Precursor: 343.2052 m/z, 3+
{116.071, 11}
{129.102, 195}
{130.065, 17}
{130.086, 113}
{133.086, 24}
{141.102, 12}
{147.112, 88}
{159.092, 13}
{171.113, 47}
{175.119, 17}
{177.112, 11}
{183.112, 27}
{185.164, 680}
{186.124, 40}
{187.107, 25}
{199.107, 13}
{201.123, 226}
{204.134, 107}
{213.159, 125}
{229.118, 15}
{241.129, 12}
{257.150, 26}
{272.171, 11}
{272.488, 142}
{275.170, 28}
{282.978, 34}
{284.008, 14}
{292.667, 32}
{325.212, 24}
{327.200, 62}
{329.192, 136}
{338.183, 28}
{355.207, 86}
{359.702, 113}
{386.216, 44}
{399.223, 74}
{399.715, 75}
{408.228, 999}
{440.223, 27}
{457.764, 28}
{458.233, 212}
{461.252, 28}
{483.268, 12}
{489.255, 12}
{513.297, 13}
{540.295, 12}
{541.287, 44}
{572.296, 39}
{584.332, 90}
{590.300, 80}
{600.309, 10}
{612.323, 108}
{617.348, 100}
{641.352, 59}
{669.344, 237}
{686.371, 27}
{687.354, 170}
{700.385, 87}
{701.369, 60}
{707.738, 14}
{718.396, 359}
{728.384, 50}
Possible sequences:
1. LVPTRWAGK, firm
Matched intensity: 71%; Bonds covered: 8 of 8; Source protein: 26S proteasome non-ATPase regulatory subunit 9 (PSMD9, O00233); Protein positions: 203-211; Species: Homo sapiens; Stretches of unproven order: none
Labelled peaks:
129.102,y1-H2O
130.086,y1-NH3
147.112,y1
159.092,W immonium
171.113,int(PT-CO)
185.164,a2
186.124,y2-H2O
187.107,y2-NH3
199.107,int(PT)
204.134,y2
213.159,b2
272.488,y7^3+
275.170,y3
355.207,int(PTR)
359.702,y6^2+
399.223,y7-H2O^2+
399.715,y7-NH3^2+
408.228,y7^2+
457.764,y8^2+
461.252,y4
541.287,int(PTRW)
612.323,int(PTRWA)
617.348,y5
669.344,int(PTRWAG)
700.385,y6-H2O
701.369,y6-NH3
718.396,y6

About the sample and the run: Sample species: Homo sapiens. The digest was prepared with trypsin. Fragmented using HCD.